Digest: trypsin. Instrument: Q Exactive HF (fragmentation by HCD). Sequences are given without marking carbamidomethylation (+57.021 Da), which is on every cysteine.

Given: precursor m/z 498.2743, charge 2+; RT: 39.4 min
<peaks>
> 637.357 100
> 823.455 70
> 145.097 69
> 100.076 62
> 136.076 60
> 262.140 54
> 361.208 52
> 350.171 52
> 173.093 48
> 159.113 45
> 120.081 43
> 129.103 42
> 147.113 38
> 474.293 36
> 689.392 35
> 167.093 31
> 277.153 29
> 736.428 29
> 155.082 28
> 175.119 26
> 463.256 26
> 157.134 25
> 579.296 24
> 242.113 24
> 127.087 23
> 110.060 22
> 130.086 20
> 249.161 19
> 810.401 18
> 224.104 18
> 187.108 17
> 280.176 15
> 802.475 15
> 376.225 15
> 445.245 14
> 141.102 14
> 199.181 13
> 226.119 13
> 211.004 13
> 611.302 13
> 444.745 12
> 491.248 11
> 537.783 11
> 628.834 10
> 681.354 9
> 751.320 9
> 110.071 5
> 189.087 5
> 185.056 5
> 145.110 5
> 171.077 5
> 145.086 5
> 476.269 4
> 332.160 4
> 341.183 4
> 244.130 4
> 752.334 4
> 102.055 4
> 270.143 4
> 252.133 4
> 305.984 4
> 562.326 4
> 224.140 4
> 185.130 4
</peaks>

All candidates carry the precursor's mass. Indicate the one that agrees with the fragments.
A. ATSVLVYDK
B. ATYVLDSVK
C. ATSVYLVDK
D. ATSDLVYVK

ATSVYLVDK, candidate C.

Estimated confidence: near certain
Matched peaks: 147.11 [y1] | 262.14 [y2] | 361.21 [y3] | 474.29 [y4] | 637.36 [y5] | 736.43 [y6] | 823.46 [y7] | 173.09 [b2] | 129.10 [y1-H2O] | 130.09 [y1-NH3] | 244.13 [y2-H2O] | 155.08 [b2-H2O] | 242.11 [b3-H2O] | 341.18 [b4-H2O] | 145.10 [a2] | 159.11 [int(SV-CO)] | 171.08 [int(TS-H2O)] | 187.11 [int(SV)] | 189.09 [int(TS)] | 249.16 [int(YL-CO)] | 277.15 [int(YL)] | 332.16 [int(SVY-H2O)] | 350.17 [int(SVY)] | 376.23 [int(VYL)] | 463.26 [int(SVYL)] | 491.25 [int(YLVD)] | 136.08 [immonium Y]